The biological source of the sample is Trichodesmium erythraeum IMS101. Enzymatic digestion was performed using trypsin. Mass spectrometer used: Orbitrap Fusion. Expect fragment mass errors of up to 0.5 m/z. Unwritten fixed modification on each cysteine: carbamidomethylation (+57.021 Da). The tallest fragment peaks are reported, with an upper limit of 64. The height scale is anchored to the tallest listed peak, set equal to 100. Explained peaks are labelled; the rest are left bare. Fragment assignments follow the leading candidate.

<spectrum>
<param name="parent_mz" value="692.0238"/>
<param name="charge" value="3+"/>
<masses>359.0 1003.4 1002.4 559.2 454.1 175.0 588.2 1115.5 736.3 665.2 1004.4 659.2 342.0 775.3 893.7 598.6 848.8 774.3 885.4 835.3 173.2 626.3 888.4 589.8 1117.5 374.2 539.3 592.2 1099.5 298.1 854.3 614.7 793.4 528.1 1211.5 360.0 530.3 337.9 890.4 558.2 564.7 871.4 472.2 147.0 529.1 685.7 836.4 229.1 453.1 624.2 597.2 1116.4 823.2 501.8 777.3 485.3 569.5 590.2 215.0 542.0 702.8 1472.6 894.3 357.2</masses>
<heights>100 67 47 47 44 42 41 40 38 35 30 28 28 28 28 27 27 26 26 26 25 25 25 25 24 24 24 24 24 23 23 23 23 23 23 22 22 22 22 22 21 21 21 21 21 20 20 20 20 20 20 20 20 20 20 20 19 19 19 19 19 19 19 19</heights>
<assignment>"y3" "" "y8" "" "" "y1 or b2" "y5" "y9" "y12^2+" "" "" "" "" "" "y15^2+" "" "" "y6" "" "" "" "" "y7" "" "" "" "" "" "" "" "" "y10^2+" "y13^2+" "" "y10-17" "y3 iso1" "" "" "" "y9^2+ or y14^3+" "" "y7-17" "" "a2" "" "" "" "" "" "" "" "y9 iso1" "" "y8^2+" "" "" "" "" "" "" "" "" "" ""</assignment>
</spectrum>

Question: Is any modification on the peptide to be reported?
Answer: Modifications to report: none.

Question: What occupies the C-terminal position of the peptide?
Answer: R = arginine.

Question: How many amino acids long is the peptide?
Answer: It contains 18 residues.

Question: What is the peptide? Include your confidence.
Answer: SSIDSLNELINNWTKPSR, very high

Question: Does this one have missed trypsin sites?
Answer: The peptide contains none.

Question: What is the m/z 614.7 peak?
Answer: Peak at m/z 614.7, assigned y10^2+: the last 10 residues (LINNWTKPSR), charge 2+.